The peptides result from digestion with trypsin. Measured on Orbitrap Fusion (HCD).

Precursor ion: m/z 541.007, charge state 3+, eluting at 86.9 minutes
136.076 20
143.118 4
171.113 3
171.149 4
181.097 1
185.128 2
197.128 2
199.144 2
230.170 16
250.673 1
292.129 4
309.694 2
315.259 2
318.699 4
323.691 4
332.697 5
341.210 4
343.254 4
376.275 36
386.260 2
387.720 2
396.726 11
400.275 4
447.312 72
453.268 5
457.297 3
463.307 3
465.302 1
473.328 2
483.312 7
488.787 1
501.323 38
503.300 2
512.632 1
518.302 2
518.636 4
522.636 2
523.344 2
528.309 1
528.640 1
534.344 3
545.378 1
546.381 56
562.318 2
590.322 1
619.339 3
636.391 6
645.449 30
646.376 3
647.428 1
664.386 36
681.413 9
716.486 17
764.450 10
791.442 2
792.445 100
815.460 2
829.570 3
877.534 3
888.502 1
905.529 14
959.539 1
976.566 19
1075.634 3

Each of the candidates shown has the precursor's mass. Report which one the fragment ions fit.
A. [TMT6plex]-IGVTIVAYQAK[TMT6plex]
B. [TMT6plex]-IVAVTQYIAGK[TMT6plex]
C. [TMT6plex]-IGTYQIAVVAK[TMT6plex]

Result: C, [TMT6plex]-IGTYQIAVVAK[TMT6plex]. Count of matched b and y ions: 4 for A, 2 for B and 14 for C.

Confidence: secure
Ion assignments: [(136.08, "immonium Y"), (143.12, "int. AV-28"), (171.11, "int. AV"), (171.15, "int. VV-28"), (185.13, "int. IA"), (199.14, "int. VV"), (230.17, "tag ion"), (292.13, "int. YQ"), (315.26, "a1"), (343.25, "b1"), (376.28, "y1"), (400.28, "b2"), (447.31, "y2"), (473.33, "a3"), (483.31, "b3-18"), (501.32, "b3"), (546.38, "y3"), (636.39, "a4"), (645.45, "y4"), (646.38, "b4-18"), (664.39, "b4"), (716.49, "y5"), (764.45, "a5"), (792.45, "b5"), (829.57, "y6"), (877.53, "a6"), (888.50, "b6-17"), (905.53, "b6"), (959.54, "b7-17"), (976.57, "b7"), (1075.63, "b8")]